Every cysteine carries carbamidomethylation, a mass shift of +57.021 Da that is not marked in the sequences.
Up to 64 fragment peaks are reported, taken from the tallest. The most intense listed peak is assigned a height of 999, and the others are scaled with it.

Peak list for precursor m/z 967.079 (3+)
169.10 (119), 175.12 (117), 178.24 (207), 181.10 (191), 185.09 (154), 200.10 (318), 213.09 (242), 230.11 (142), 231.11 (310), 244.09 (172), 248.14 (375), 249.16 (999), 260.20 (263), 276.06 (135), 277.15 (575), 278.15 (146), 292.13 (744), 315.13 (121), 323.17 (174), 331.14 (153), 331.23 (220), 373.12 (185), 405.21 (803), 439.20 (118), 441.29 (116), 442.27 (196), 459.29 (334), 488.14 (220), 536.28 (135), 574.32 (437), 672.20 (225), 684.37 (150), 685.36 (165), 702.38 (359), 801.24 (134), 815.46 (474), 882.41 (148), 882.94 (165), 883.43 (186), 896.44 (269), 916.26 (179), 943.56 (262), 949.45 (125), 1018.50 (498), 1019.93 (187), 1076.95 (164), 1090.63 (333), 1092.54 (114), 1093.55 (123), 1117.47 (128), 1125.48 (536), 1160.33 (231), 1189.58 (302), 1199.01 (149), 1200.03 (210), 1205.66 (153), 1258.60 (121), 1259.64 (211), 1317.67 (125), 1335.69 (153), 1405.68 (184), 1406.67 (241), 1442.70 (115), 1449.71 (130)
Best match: IYQFPDCDS(ph)DEDEDFKLQDQALK - 0.99
Modifications: phosphorylation on S9
Molecular formula: C122H180N29O49PS
Calculated mass: 2898.1943 Da
Intensity explained: 60%
Bond coverage: 12 of 22
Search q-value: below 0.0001
Matched peaks: int PD-CO = 185.09, int QA = 200.10, int PD = 213.09, int QD = 244.09, a2 = 249.16, y2 = 260.20, int DC = 276.06, b2 = 277.15, int YQ = 292.13, int DQA = 315.13, y3 = 331.23, int PDC = 373.12, b3 = 405.21, int YQF = 439.20, y4-H2O = 441.29, y4-NH3 = 442.27, y4 = 459.29, int PDCD = 488.14, y5 = 574.32, y6-H2O = 684.37, y6-NH3 = 685.36, y6 = 702.38, y7 = 815.46, y8 = 943.56, y18-H3PO4++ = 1076.95, y9 = 1090.63, y19-H3PO4++ = 1125.48, y20-H3PO4++ = 1199.01, y10 = 1205.66, y11-NH3 = 1317.67, y12 = 1449.71

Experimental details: Sample organism: Mus musculus. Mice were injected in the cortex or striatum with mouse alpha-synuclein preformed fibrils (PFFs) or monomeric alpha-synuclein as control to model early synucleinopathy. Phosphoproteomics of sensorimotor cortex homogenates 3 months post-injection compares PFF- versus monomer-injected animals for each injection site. The sample: strain: C57; material: sensorimotor cortex homogenate; treatment: alpha-synuclein preformed fibrils; time: 3 months post-injection; extract: phosphopeptide enrichment (PolyMAC). Protease used: trypsin. Tandem mass spectra were obtained on Orbitrap Fusion Lumos by means of HCD fragmentation.